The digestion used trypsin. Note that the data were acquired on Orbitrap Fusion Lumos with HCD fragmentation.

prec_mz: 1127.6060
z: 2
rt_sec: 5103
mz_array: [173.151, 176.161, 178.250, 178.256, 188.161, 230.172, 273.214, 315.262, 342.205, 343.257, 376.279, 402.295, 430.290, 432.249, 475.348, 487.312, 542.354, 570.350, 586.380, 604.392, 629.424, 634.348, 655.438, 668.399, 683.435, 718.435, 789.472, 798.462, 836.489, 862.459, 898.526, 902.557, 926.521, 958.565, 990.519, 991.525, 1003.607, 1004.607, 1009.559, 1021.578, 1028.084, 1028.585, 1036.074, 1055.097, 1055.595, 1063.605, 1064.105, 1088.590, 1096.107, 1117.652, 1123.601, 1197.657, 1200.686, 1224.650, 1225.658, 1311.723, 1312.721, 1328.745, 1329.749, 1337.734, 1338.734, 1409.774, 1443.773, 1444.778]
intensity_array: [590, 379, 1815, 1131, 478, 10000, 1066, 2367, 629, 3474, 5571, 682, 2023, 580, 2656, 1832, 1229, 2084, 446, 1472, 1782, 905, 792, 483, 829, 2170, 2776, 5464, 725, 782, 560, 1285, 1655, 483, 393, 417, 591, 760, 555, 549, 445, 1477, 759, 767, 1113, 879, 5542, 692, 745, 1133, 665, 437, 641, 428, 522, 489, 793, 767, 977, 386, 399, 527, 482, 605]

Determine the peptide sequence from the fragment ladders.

Converting the precursor at m/z 1127.6060 (2+) to neutral mass gives 2253.197 Da.

We read the y series from the C-terminus, starting from water plus a proton (19.018):
y1 376.279: +357.261 = K(+229.16)
y2 475.348: +99.069 = V
y3 604.392: +129.044 = E
y4 718.435: +114.043 = N
y5 789.472: +71.037 = A
y6 902.557: +113.085 = L/I
y7 1003.607: +101.050 = T
y8 1117.652: +114.045 = N
Intact peptide (MH+) less the final y ion: 1136.55 = a gap that this step does not resolve

Starting from a proton (1.007), the b series reads from the N-terminus:
b1 343.257: +342.250 = L/I with the terminal +229.16
b2 430.290: +87.033 = S
b3 487.312: +57.022 = G
b4 634.348: +147.036 = M(+15.99)
b6 862.459: +228.111 = a gap that could be D + L/I, or E + V, or M + P
b7 990.519: +128.060 = Q

b 990.519 plus y 1117.652 differs from the neutral mass plus two protons by 147.04 = M(+15.99)

These steps get as far as [TMT6plex]-LSGM[Oxidation][228.111]QM[Oxidation]NTLANEVK[TMT6plex], leaving the gaps open. Read L as L or I.

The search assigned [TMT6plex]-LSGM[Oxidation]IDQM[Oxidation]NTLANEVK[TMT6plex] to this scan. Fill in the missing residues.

- ID: calculated 228.111, observed 228.111
Whole peptide: calculated 2253.175 Da, measured 2253.197.

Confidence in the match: 0.99
Ions assigned:
376.279,y1
475.348,y2
604.392,y3
718.435,y4
789.472,y5
902.557,y6
1003.607,y7
1117.652,y8
343.257,b1
430.290,b2
487.312,b3
634.348,b4
862.459,b6
990.519,b7
586.380,y3-H2O
1200.686,y9-CH4SO
1328.745,y10-CH4SO
1443.773,y11-CH4SO
570.350,b4-CH4SO
683.435,b5-CH4SO
798.462,b6-CH4SO
926.521,b7-CH4SO
315.262,a1
402.295,a2
230.172,whole tag
991.525,b7 M+1
1329.749,y10-CH4SO M+1
1444.778,y11-CH4SO M+1